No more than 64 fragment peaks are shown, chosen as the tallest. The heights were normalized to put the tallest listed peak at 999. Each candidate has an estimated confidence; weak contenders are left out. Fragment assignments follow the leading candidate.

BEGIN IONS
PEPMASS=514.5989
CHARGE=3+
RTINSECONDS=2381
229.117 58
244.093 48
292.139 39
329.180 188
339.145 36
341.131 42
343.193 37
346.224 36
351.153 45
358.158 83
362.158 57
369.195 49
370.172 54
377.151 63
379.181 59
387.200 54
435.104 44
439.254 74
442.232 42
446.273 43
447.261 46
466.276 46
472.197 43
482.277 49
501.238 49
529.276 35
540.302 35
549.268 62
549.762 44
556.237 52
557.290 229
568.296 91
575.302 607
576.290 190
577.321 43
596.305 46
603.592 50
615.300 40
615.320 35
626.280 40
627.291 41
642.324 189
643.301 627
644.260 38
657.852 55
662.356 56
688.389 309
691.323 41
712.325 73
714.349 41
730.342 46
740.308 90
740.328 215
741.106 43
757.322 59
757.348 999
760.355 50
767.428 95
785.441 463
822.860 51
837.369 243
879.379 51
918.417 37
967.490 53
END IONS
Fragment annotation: y5 = 575.302; y6 = 688.389; y7 = 785.441; b2 = 229.117; b5 = 643.301; b6 = 757.348; b6^2 = 379.181; b8 = 967.490; y3-H2O = 329.180; y5-H2O = 557.290; y7-H2O = 767.428; b5-NH3 = 626.280; b6-NH3 = 740.328; b6-H2O^2 = 370.172; b7-NH3 = 837.369; internal EN = 244.093; internal PIEV = 439.254; internal PIEVE = 568.296
Putative peptide: DIREENPIEVEAK
How sure: 90%
Could also be: n/a
Formula: C65H108N18O25; Share of listed intensity explained: 64%; Cleavages seen: 5 of 12; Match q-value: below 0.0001; From protein: Succinate--CoA ligase [ADP-forming] subunit beta (sucC, A5FHX8); Species: Flavobacterium johnsoniae; Observed mass: 1540.775 Da; Order not shown by the fragments: D1-I2, R3-E5, E9-K13

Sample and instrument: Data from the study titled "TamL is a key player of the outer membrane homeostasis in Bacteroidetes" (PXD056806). This sample is of Flavobacterium johnsoniae origin. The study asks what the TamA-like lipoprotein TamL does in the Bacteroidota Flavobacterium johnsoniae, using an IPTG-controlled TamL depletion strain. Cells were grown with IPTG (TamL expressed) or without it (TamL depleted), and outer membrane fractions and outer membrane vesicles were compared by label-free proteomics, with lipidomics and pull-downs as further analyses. Conditions of this sample: medium: CYE medium. Proteins were proteolysed with trypsin. Instrument = timsTOF Pro.